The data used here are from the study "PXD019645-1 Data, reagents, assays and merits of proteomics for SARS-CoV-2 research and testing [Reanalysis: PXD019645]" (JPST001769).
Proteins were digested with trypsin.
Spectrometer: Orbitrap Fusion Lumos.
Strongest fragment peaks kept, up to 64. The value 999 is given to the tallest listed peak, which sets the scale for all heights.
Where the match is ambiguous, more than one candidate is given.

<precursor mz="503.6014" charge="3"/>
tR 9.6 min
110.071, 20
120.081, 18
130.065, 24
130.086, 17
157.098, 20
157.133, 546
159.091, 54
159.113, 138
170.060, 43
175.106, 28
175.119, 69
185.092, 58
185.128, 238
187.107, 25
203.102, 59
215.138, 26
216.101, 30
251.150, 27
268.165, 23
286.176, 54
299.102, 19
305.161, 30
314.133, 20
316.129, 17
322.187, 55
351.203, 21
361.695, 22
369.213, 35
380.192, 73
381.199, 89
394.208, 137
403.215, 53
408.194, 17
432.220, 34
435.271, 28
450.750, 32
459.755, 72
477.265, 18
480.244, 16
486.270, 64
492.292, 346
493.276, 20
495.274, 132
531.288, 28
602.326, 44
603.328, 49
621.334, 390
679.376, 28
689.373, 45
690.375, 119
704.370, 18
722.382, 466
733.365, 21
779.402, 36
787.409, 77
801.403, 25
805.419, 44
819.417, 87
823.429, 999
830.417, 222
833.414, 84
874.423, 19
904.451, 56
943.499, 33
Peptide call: SVLEHLPMAVQER, 0.90
Modified residues: none
Formula: C65H109N19O20S
Precursor mass error: +0.4 ppm
Intensity explained: 12%
Bond coverage: 8 of 12
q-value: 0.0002
Neutral mass: 1507.782 Da
Order not fixed by the main ion series: S1-V2, L3-H5, Q11-E12
Labelled peaks: {"y7": 830.417, "a2": 159.113, "y1": 175.119, "y5": 602.326, "y3": 432.220, "y8": 943.499, "y4": 531.288, "b6": 679.376, "b2": 187.107, "y6": 733.365, "immonium H": 110.071}